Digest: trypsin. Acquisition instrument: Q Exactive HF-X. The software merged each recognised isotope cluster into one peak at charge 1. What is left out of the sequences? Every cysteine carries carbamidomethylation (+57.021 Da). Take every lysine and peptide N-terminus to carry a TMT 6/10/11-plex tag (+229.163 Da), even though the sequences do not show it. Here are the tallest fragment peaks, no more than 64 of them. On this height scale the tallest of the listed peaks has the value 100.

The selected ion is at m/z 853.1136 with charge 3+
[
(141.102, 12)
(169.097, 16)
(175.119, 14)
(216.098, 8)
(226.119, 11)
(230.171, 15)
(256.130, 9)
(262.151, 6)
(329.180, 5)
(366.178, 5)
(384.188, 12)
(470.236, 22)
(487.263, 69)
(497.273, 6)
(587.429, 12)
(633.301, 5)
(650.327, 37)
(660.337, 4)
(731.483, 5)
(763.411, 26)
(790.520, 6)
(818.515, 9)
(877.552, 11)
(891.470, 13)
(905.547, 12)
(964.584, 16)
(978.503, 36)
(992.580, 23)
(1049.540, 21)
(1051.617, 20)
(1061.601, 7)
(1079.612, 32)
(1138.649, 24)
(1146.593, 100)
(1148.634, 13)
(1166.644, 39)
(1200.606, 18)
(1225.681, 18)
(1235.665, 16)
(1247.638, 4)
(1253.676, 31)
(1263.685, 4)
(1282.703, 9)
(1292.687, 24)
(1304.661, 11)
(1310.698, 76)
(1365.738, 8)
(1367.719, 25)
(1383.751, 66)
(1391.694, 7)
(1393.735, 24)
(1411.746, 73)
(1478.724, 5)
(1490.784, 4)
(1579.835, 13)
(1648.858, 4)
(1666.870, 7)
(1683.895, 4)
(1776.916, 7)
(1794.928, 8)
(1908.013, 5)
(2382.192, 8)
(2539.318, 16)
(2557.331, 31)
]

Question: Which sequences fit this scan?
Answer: {"KSGSSSSSSGTPASQLYPQSR": "99%"}

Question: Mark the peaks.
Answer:
141.102 int PA-CO
169.097 int PA
175.119 y1
216.098 int SQ
226.119 int PQ
230.171 intact tag
256.130 int GTP
262.151 y2
384.188 int PASQ
470.236 y4-NH3
487.263 y4
497.273 int PASQL
587.429 b1
633.301 y5-NH3
650.327 y5
660.337 int PASQLY
731.483 b3
763.411 y6
790.520 a4
818.515 b4
877.552 a5
891.470 y7
905.547 b5
964.584 a6
978.503 y8
992.580 b6
1049.540 y9
1051.617 a7
1061.601 b7-H2O
1079.612 b7
1138.649 a8
1146.593 y10
1148.634 b8-H2O
1166.644 b8
1225.681 a9
1235.665 b9-H2O
1247.638 y11
1253.676 b9
1282.703 a10
1292.687 b10-H2O
1304.661 y12
1310.698 b10
1383.751 a11
1391.694 y13
1393.735 b11-H2O
1411.746 b11
1478.724 y14
1490.784 b12-H2O
1579.835 b13
1648.858 b14-H2O
1666.870 b14
1776.916 b15-H2O
1794.928 b15
1908.013 b16
2557.331 precursor